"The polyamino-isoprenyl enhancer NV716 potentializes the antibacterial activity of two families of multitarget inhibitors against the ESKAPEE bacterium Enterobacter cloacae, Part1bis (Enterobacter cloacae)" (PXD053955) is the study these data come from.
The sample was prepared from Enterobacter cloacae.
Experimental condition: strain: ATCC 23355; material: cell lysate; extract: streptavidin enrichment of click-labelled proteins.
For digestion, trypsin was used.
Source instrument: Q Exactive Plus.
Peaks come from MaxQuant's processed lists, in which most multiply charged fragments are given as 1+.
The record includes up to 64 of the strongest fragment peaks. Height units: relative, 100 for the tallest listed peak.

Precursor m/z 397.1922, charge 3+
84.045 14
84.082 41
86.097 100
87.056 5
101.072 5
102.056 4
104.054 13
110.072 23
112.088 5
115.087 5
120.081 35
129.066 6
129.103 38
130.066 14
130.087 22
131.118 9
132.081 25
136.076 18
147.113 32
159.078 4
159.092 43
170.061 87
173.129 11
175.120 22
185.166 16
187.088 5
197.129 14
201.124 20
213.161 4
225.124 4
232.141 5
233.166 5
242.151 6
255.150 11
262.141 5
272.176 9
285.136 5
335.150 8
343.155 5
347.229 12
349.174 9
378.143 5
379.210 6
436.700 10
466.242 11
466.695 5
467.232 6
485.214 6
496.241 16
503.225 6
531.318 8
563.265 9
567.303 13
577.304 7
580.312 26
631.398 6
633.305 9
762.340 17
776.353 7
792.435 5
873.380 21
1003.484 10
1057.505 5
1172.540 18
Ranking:
1) WLQEHFSDK (almost certain)
Modified residues: none
Chemical formula: C55H76N14O16
Mass error: -1.3 ppm
Share of listed intensity explained: 49%
Backbone bonds with an ion: 7 of 8
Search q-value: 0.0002
Protein match: Ribosomal RNA large subunit methyltransferase E (rlmE, A0A144G6B6)
Species: Enterobacter cloacae
Measured neutral mass: 1188.555 Da
Order taken from the database: L2-Q3
Annotated peaks:
- immonium L/I, 86.10
- immonium W, 159.09
- immonium K-NH3, 84.08
- y1-H2O, 129.10
- immonium F, 120.08
- y1, 147.11
- immonium H, 110.07
- y1-NH3, 130.09
- y7-NH3, 873.38
- y6, 762.34
- y4, 496.24
- immonium E-H2O, 84.05
- y8, 1003.48
- y7-H2O 2+, 436.70
- y3, 349.17
- y5, 633.31
- a2, 272.18
- immonium Q, 101.07
- y2, 262.14
- immonium E, 102.06